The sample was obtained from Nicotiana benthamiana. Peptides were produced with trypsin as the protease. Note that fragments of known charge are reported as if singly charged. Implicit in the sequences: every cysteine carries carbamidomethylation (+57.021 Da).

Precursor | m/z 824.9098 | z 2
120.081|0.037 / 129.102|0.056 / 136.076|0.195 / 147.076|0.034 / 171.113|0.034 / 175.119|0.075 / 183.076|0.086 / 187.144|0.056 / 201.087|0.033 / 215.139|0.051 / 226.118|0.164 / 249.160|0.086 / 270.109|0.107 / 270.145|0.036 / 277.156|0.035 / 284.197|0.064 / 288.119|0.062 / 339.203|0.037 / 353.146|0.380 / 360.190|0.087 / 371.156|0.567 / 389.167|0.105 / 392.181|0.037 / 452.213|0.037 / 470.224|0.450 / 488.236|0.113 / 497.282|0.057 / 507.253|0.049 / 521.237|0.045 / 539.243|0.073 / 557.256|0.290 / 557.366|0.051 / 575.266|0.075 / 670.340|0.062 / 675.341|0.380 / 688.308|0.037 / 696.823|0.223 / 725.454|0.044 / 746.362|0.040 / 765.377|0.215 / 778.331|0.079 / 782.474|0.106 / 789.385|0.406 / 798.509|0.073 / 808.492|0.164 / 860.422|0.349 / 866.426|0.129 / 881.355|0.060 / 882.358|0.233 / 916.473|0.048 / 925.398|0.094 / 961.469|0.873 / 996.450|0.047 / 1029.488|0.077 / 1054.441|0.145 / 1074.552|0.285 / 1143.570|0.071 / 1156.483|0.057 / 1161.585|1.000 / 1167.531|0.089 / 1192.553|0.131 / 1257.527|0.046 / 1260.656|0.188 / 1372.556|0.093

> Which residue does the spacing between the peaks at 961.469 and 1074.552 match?
Observed 113.083, residue mass 113.084, matched to leucine or isoleucine (L/I).

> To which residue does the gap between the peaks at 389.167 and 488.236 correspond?
With a residue mass of 99.068, valine (V) matches the gap of 99.069.

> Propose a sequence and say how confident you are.
(ac)-SASTVSITANPASGSTR (0.99)

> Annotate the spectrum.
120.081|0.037 unknown / 129.102|0.056 unknown / 136.076|0.195 unknown / 147.076|0.034 unknown / 171.113|0.034 unknown / 175.119|0.075 y1 / 183.076|0.086 b2-18 / 187.144|0.056 internal-IT-28 / 201.087|0.033 b2 / 215.139|0.051 internal-IT / 226.118|0.164 unknown / 249.160|0.086 unknown / 270.109|0.107 b3-18 / 270.145|0.036 unknown / 277.156|0.035 unknown / 284.197|0.064 unknown / 288.119|0.062 b3 / 339.203|0.037 unknown / 353.146|0.380 unknown / 360.190|0.087 unknown / 371.156|0.567 b4-18 / 389.167|0.105 b4 / 392.181|0.037 unknown / 452.213|0.037 unknown / 470.224|0.450 b5-18 / 488.236|0.113 b5 / 497.282|0.057 unknown / 507.253|0.049 y5 / 521.237|0.045 unknown / 539.243|0.073 unknown / 557.256|0.290 b6-18 / 557.366|0.051 unknown / 575.266|0.075 b6 / 670.340|0.062 b7-18 / 675.341|0.380 y7 / 688.308|0.037 unknown / 696.823|0.223 unknown / 725.454|0.044 unknown / 746.362|0.040 unknown / 765.377|0.215 unknown / 778.331|0.079 unknown / 782.474|0.106 unknown / 789.385|0.406 unknown / 798.509|0.073 unknown / 808.492|0.164 unknown / 860.422|0.349 unknown / 866.426|0.129 unknown / 881.355|0.060 unknown / 882.358|0.233 unknown / 916.473|0.048 unknown / 925.398|0.094 unknown / 961.469|0.873 y10 / 996.450|0.047 unknown / 1029.488|0.077 unknown / 1054.441|0.145 unknown / 1074.552|0.285 y11 / 1143.570|0.071 y12-18 / 1156.483|0.057 unknown / 1161.585|1.000 y12 / 1167.531|0.089 unknown / 1192.553|0.131 unknown / 1257.527|0.046 unknown / 1260.656|0.188 y13 / 1372.556|0.093 unknown